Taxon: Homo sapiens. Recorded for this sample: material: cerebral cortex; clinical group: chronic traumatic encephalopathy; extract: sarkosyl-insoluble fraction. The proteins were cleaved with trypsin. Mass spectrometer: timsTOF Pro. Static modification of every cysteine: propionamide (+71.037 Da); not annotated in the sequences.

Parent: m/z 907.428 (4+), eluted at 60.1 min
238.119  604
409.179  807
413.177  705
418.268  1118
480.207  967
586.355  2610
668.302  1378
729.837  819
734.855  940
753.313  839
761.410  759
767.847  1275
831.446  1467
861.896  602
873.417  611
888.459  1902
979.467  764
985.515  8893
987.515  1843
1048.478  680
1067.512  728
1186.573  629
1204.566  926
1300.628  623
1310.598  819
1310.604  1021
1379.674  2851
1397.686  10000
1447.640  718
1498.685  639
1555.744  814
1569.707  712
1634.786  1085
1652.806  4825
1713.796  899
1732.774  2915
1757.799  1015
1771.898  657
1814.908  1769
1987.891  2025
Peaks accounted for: [(418.268, "y4"), (586.355, "y6 +PA"), (831.446, "y8 +AC"), (888.459, "y9 +G"), (985.515, "y10 +P"), (1186.573, "y13 +GGS"), (1300.628, "y15 +GG"), (1397.686, "y16 +P"), (734.855, "y17 2+ +A"), (1555.744, "y18 +S"), (1652.806, "y19 +P"), (1067.512, "y35 3+"), (1569.707, "b34 2+"), (1379.674, "y16-H2O"), (1634.786, "y19-H2O"), (409.179, "b4-H2O"), (480.207, "b5-H2O"), (1204.566, "b12-H2O"), (413.177, "int(PGGGGS)")]
Top hit: [Acetyl]-AEPSAATQSHSISSSSFGAEPSAPGGGGSPGACPALGTK
Confidence: 90%
Theoretical neutral mass: 3625.6591 Da | Bonds covered: 13 of 38 | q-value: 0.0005 | Source protein: Reticulon-3 (RTN3, O95197) | Location: 2-40 | Organism: Homo sapiens | Neutral mass: 3625.683 Da